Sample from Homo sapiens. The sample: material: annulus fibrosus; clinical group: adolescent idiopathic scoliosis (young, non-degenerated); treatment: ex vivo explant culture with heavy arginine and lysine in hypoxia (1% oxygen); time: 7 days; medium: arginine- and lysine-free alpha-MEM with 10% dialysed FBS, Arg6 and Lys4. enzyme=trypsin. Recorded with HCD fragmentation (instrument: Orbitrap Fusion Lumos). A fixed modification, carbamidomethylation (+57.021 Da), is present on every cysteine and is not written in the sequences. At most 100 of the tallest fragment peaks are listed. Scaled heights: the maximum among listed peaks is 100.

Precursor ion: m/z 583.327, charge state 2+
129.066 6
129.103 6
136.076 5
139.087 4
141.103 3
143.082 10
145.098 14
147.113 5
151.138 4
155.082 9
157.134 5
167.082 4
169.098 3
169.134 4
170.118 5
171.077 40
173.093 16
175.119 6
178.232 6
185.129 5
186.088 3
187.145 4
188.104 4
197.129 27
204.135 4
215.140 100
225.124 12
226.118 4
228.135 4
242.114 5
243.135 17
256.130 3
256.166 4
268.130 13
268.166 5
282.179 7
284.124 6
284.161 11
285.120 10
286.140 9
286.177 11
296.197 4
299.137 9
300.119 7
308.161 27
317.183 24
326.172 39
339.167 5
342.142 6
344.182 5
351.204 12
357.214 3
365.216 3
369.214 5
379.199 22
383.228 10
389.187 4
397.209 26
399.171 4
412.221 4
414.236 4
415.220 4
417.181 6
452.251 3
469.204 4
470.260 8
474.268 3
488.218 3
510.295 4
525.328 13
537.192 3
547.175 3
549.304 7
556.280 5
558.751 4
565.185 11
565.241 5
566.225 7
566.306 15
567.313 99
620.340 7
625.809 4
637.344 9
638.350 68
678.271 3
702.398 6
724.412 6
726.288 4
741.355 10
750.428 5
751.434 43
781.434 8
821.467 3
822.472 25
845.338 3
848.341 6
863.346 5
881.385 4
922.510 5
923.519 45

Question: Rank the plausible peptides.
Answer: EITALAPSTMK[Label:2H(4)] - 99%

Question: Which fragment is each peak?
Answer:
ion	m/z
internal-AP-CO	141.103
internal-TA-CO	145.098
y1	151.138
internal-TA-H2O	155.082
internal-AL-CO	157.134
internal-AP	169.098
internal-TA	173.093
internal-AL	185.129
a2	215.140
b2-H2O	225.124
b2	243.135
internal-APS	256.130
internal-ALA	256.166
internal-PST-H2O	268.130
internal-ITA-H2O	268.166
y2	282.179
y5++	284.161
internal-PST	286.140
internal-ITA	286.177
b3-H2O	326.172
b3	344.182
internal-TALA	357.214
y3-H2O	365.216
internal-LAPS	369.214
y3	383.228
b4-H2O	397.209
b4	415.220
internal-PSTM	417.181
y4-H2O	452.251
y4	470.260
b5-H2O	510.295
y5-H2O	549.304
y5	567.313
y6-H2O	620.340
y6	638.350
y7	751.434
y8	822.472
y9	923.519

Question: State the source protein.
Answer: Actin, cytoplasmic 2 (ACTG1, P63261), residues 316 to 326 (other genes whose proteins hold it: 5).

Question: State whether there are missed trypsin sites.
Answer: It has none.